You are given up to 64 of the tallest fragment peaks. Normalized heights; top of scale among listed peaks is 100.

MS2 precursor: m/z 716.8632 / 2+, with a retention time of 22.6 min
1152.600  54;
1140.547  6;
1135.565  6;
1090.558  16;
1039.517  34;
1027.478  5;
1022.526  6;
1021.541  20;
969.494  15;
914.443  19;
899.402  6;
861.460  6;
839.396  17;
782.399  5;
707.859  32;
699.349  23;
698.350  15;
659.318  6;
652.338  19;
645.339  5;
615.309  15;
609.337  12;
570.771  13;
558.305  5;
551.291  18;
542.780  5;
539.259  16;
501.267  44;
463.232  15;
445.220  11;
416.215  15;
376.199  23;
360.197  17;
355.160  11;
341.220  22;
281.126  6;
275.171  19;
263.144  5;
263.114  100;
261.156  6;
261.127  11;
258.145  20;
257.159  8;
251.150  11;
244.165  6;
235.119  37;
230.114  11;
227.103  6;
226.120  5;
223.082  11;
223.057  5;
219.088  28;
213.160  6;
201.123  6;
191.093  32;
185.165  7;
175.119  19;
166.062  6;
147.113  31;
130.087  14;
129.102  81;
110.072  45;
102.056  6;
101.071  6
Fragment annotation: 263.114: b2-H2O | 129.102: y1-H2O | 1152.600: y10 | 110.072: imm H | 501.267: y4 | 1039.517: y9 | 707.859: precursor-H2O++ | 147.113: y1 | 376.199: b3-H2O | 258.145: y2-NH3 | 914.443: b8-H2O | 275.171: y2 | 839.396: y7 | 615.309: y5 | 463.232: b4-H2O | 130.087: y1-NH3 | 570.771: b10-H2O++ | 251.150: HL internal | 355.160: PEQ internal | 257.159: y2-H2O | 281.126: b2 | 227.103: PE internal | 101.071: imm Q | 1140.547: b10-H2O | 102.056: imm E | 1135.565: y10-NH3 | 201.123: LS internal | 645.339: y11++
Rank 1: [Acetyl]-THLSLSHNPEQK
Posterior probability: 99%
Mods: acetylation on the N-terminus | Chemical formula: C61H97N19O21 | Theoretical neutral mass: 1431.7106 Da | Precursor error: +0.8 ppm | Intensity explained: 59% | Protein match: C-1-tetrahydrofolate synthase, cytoplasmic (MTHFD1, P11586) | Protein positions: 867-878 | Species: Homo sapiens

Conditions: The sample originates from Homo sapiens. Recorded for this sample: material: liver tissue; method: LC-MS/MS, Q Exactive HF. Digestion enzyme: trypsin. Fragmentation method: HCD.